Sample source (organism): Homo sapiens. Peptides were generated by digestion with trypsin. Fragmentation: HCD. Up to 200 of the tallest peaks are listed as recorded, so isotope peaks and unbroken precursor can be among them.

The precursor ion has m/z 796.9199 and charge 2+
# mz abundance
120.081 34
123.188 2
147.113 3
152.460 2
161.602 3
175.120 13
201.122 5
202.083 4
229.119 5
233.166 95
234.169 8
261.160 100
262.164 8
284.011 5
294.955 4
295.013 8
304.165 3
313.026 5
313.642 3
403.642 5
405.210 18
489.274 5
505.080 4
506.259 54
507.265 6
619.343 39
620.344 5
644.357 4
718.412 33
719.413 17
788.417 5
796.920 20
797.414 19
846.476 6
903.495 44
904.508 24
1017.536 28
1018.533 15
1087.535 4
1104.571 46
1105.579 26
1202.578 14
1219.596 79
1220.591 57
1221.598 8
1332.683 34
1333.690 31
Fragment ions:
261.160 b2
233.166 a2
1219.596 y11
1220.591 y11 M+1
506.259 y4
1104.571 y10
903.495 y8
619.343 y5
120.081 immonium F
1332.683 y12
718.412 y6
1333.690 y12 M+1
1017.536 y9
1105.579 y10 M+1
796.920 prec(2+)
405.210 y3
719.413 y6 M+1
1018.533 y9 M+1
1202.578 y11-NH3
175.120 y1
234.169 a2 M+1
262.164 b2 M+1
1221.598 y11 M+2
846.476 y7
507.265 y4 M+1
489.274 b4
620.344 y5 M+1
201.122 internal ID-CO
788.417 prec-NH3(2+)
229.119 internal ID
1087.535 y10-NH3
202.083 internal SN
304.165 y2
Peptide: FLIDSNGQVITTER
Conf.: confident
Bonds covered: 12 of 13
Species: Homo sapiens
Residues whose order the peaks leave open: F1-L2